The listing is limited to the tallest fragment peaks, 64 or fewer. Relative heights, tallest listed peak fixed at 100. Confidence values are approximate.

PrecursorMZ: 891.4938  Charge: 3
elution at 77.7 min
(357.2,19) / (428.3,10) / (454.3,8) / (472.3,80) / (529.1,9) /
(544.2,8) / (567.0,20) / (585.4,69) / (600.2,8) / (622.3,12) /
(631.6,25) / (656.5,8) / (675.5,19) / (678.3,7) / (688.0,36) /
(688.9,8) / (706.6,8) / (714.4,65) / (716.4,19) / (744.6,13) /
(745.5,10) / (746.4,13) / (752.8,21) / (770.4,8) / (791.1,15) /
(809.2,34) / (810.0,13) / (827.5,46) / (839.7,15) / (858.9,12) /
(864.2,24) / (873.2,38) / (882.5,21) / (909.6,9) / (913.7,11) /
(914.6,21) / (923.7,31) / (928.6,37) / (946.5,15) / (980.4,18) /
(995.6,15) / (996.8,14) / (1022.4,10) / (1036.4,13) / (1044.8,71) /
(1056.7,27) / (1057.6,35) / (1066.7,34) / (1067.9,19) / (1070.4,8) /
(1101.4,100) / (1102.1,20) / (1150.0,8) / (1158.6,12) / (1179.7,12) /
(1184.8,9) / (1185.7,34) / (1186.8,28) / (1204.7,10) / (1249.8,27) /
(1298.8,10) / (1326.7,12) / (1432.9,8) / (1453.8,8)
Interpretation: DRGVEVLLLHELLEQTLELPEAR
Probability: 0.99
Other contenders: none close
Mods: none; Explained intensity: 70%; Bond coverage: 16 of 22; Source protein: Arginine deiminase (arcA, U1EWG7); Taxon: Cutibacterium granulosum; Order not fixed by the main ion series: D1-V4, E5-V6, E21-A22
Marked peaks: 472.3 -> y(4), 585.4 -> y(5), 714.4 -> y(6), 827.5 -> y(7), 928.6 -> y(8), 1056.7 -> y(9), 529.1 -> y(9)++, 1185.7 -> y(10), 1298.8 -> y(11), 706.6 -> y(12)++, 770.4 -> y(13)++, 839.7 -> y(14)++, 428.3 -> b(4), 656.5 -> b(6), 882.5 -> b(8), 995.6 -> b(9), 567.0 -> b(10)++, 631.6 -> b(11)++, 688.0 -> b(12)++, 744.6 -> b(13)++, 809.2 -> b(14)++, 873.2 -> b(15)++, 923.7 -> b(16)++, 980.4 -> b(17)++, 1044.8 -> b(18)++, 1101.4 -> b(19)++, 1150.0 -> b(20)++, 1249.8 -> b(22)++, 357.2 -> y(3)-H2O, 454.3 -> y(4)-H2O, 864.2 -> b(15)-H2O++, 914.6 -> b(16)-H2O++, 1186.8 -> y(10) M+1

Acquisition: The sample derives from Cutibacterium granulosum DSM 20700. Digested with trypsin. Tandem mass spectra were obtained on Orbitrap Fusion Lumos by means of CID fragmentation. Fragment m/z values are accurate only to about 0.5.